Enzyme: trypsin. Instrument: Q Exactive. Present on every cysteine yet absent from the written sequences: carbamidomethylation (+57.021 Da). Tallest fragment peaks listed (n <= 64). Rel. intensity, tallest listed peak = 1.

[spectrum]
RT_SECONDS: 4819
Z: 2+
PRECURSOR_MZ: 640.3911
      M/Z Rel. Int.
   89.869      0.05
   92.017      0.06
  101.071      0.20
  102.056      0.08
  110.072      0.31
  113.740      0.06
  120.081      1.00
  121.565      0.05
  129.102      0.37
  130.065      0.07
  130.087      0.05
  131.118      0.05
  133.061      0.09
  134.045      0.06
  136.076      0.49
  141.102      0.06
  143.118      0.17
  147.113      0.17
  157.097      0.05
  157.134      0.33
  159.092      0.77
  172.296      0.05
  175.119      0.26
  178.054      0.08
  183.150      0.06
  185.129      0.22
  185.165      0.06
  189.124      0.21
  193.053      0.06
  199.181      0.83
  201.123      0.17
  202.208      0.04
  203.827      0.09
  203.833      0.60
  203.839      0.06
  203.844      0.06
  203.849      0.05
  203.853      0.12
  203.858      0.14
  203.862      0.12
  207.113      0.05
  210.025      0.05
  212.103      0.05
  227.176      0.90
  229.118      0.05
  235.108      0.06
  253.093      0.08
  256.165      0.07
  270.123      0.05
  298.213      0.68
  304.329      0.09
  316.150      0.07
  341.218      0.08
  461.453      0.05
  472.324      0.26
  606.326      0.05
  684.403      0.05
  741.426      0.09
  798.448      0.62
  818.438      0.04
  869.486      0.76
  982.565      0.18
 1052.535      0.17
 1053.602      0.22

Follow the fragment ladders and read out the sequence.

The precursor is at m/z 640.3911, its charge is 2+, and its neutral mass is 1278.768 Da.

The y-ion series, read from the C-terminus, with a start of 19.018 (water plus a proton):
y1 175.119: +156.101 = R
y 472.324: +297.205 = a gap, left open
y 684.403: +212.079 = maybe D + P; order not shown
y 741.426: +57.023 = G
y 798.448: +57.022 = G
y 869.486: +71.038 = A
y 982.565: +113.079 = L/I
y 1053.602: +71.037 = A
Delta (MH+ - last y): 226.17 = maybe L/I + L/I

From a start of one proton (1.007), the b ions read from the N-terminal end:
b2 227.176: +226.169 = maybe L/I + L/I
b3 298.213: +71.037 = A

These steps get as far as <226.169>ALAGG<212.079><297.205>R, leaving the gaps open. L stands for leucine or isoleucine, which have the same mass.

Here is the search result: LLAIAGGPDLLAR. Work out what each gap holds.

226.169 = LL (calculated 226.168)
212.079 = PD (calculated 212.080)
297.205 = LLA (calculated 297.205)
Its calculated mass is 1278.766 Da, and the precursor gives 1278.768.

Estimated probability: 99%
Peak identities:
- y1, 175.119
- a2, 199.181
- internal GGP, 212.103
- b2, 227.176
- internal AIA, 256.165
- b3, 298.213
- y4, 472.324
- y6, 684.403
- y7, 741.426
- y8, 798.448
- y9, 869.486
- y10, 982.565
- y11, 1053.602